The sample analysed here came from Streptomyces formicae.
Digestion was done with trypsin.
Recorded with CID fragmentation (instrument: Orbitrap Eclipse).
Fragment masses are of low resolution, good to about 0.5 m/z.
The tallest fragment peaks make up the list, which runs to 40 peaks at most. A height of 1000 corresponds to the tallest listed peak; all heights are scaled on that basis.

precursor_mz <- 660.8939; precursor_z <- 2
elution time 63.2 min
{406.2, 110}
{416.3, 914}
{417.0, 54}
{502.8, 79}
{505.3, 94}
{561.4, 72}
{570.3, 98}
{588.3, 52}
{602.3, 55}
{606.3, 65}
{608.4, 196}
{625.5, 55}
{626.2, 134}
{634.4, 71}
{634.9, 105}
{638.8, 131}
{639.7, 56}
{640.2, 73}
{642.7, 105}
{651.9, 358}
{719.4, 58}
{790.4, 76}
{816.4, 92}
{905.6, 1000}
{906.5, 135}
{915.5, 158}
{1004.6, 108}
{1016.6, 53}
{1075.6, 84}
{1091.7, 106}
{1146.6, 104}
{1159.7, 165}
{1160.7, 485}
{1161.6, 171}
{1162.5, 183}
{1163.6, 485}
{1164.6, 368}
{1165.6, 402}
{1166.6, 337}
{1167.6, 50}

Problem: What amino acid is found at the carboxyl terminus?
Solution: The residue is arginine (R).

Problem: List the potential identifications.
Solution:
* [TMTpro]-TVTLADVAAR	0.99

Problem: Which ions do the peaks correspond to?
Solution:
| m/z | ion |
|---|---|
| 416.3 | y4 |
| 602.3 | y6 |
| 816.4 | y8 |
| 915.5 | y9 |
| 406.2 | b1 |
| 505.3 | b2 |
| 606.3 | b3 |
| 719.4 | b4 |
| 790.4 | b5 |
| 905.6 | b6 |
| 1004.6 | b7 |
| 1075.6 | b8 |
| 1146.6 | b9 |
| 588.3 | b3-18 |
| 651.9 | precursor-18(2+) |
| 906.5 | b6 isotope |

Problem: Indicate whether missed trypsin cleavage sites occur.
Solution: None.

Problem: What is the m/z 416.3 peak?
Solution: The signal at m/z 416.3 corresponds to y4, namely the last 4 residues (VAAR), charge 1+.